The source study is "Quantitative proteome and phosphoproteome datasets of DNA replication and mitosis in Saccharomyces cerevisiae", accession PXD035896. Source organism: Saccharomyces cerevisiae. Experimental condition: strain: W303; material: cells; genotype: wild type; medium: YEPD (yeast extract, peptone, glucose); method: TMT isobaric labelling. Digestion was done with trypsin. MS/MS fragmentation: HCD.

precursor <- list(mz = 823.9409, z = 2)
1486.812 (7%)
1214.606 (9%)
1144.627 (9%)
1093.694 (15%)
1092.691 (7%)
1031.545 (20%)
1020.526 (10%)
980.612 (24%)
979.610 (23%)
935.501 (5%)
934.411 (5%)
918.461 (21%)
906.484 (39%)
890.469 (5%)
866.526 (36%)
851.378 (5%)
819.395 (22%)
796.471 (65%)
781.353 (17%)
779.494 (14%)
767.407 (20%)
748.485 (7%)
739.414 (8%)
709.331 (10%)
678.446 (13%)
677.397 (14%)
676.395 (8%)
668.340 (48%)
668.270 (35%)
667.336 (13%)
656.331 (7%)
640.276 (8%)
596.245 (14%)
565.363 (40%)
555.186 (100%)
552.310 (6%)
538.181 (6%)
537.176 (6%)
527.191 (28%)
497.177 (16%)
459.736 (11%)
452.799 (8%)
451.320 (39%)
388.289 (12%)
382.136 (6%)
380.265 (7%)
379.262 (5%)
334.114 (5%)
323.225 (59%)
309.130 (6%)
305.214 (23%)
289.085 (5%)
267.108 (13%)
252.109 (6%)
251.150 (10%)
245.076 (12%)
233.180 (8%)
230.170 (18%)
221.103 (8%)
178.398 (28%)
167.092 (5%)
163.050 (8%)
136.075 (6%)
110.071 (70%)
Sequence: [+42.0106]-MDEHLISTINK[+304.2071]
Match confidence: 0.99
Alternative assignments: none
Mods: acetylation on the N-terminus and a TMTpro tag on K11
Molecular formula: C65[13C]7H120N16[15N]2O23S
Calculated mass: 1645.8670 Da
Matched intensity: 43%
Cleavages seen: 8 of 10
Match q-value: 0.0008
Neutral mass: 1645.867 Da
Stretches of unproven order: M1-D2, E3-H4
What each peak is:
451.320 y1 +K[+304.2071]
565.363 y2 +N
678.446 y3 +I
779.494 y4 +T
866.526 y5 +S
979.610 y6 +I
1092.691 y7 +L
289.085 b2 +[+42.0106]-MD
555.186 b4 +EH
668.270 b5 +L
781.353 b6 +I
537.176 b4-H2O
527.191 a4
640.276 a5
382.136 int DEH
110.071 Imm-H
305.214 tag ion
980.612 y6 13C